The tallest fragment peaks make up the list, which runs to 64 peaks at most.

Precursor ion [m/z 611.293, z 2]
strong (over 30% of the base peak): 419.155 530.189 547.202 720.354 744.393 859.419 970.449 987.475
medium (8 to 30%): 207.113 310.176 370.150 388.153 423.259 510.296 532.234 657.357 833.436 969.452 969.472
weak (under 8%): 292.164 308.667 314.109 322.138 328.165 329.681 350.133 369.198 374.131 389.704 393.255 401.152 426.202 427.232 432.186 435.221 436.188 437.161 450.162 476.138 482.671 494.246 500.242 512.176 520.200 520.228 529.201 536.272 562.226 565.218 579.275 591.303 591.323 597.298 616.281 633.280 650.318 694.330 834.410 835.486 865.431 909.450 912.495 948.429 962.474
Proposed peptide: SFQDSFSIYK, probability 0.99
PTMs: none | Calculated mass: 1220.5714 Da | Intensity explained: 49% | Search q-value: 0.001 | Residues whose order the peaks leave open: S1-F2, Y9-K10
Matched peaks: a2 = 207.113, y2-H2O = 292.164, y2 = 310.176, internal-SFS = 322.138, internal-DSF = 350.133, y3 = 423.259, internal-SFSI = 435.221, y8++ = 494.246, y4 = 510.296, b5 = 565.218, y5 = 657.357, y6 = 744.393, y7 = 859.419, y8-H2O = 969.472, y8-NH3 = 970.449, y8 = 987.475

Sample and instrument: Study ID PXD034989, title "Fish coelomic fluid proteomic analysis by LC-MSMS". Proteins were proteolysed with trypsin. Measurements were performed with timsTOF Pro as the instrument.